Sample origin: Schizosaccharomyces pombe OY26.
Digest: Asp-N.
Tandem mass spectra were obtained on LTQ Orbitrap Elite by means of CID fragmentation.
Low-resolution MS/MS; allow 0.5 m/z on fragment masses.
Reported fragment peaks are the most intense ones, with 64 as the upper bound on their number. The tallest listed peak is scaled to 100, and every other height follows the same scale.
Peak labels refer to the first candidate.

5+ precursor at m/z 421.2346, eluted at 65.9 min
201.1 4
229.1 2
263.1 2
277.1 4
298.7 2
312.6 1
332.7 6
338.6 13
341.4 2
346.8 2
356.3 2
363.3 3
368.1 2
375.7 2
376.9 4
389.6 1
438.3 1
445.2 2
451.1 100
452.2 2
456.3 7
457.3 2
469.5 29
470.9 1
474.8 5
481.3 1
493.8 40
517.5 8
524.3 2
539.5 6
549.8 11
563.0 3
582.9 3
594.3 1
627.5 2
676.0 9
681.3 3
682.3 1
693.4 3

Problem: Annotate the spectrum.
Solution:
- 563.0: y10++
- 627.5: y11++
- 676.0: y12++
- 451.1: y12+++
- 493.8: y14+++
- 549.8: y16+++
- 456.3: b4
- 277.1: b5++
- 681.3: b7
- 376.9: b8++
- 457.3: b4 isotope
- 682.3: b7 isotope

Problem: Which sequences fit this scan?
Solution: {"DIKVPAGAPEGYRIGFRGKA": 0.99}

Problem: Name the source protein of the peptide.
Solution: DnaJ-related protein spj1 (spj1, O94625), residues 229 to 248.

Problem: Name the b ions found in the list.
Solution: b4, b5, b7 and b8.